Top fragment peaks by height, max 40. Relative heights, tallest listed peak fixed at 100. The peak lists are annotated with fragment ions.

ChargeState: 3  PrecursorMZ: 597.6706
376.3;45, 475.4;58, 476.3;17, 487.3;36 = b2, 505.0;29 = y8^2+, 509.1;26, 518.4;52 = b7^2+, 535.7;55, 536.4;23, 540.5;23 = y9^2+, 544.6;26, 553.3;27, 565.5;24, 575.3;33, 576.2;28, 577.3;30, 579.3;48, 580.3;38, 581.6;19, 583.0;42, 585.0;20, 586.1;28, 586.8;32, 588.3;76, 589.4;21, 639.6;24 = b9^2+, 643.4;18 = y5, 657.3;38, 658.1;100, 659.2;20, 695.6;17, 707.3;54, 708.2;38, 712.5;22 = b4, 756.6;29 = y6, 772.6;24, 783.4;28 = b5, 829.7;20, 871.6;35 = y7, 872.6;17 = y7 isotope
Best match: [TMT6plex]-EQPQAHDLELLLR 99%
Modified residues: a TMT 6/10/11-plex tag on the N-terminus; Formula: C76[13C]4H132N21[15N]O24; Precursor mass error: +0.6 ppm; Intensity explained: 23%; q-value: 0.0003

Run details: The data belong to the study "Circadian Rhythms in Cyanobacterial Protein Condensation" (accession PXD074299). The sample material stems from Synechococcus elongatus PCC 7942 = FACHB-805. Conditions of this sample: strain: PCC 7942; time: dawn; extract: insoluble pellet fraction. Peptides were generated by digestion with trypsin. Acquisition: CID on Orbitrap Fusion Lumos. Fragments were measured at unit resolution, so match them within 0.5 m/z.